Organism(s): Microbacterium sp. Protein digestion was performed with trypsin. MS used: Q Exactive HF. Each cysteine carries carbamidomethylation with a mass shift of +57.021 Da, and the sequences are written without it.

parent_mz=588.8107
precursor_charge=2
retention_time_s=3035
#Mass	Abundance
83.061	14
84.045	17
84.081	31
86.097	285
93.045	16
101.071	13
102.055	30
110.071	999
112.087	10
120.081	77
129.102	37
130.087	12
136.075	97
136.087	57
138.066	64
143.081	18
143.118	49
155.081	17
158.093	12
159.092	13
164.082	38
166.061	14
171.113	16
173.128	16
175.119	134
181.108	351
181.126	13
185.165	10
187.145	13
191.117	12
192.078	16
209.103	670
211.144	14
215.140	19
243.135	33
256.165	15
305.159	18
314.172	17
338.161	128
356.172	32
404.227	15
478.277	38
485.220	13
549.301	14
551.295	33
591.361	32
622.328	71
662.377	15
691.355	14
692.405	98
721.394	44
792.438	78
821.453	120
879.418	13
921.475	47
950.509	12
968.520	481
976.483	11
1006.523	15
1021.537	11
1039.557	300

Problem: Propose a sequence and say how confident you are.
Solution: HAFETLGVFR
Posterior probability: 99%

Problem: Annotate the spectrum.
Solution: 175.119 = y1 | 478.277 = y4 | 591.361 = y5 | 692.405 = y6 | 821.453 = y7 | 968.520 = y8 | 1039.557 = y9 | 209.103 = b2 | 356.172 = b3 | 158.093 = y1-NH3 | 305.159 = y2-NH3 | 404.227 = y3-NH3 | 950.509 = y8-H2O | 1021.537 = y9-H2O | 338.161 = b3-H2O | 181.108 = a2 | 143.118 = internal LG-CO | 171.113 = internal LG | 187.145 = internal TL-CO | 215.140 = internal TL | 84.045 = Imm-E-H2O | 86.097 = Imm-L/I | 102.055 = Imm-E | 110.071 = Imm-H | 112.087 = Imm-R-NH3 | 120.081 = Imm-F

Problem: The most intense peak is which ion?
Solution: Identity of m/z 110.071: Imm-H - the immonium ion of histidine.

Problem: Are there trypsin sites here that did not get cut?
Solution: There are none.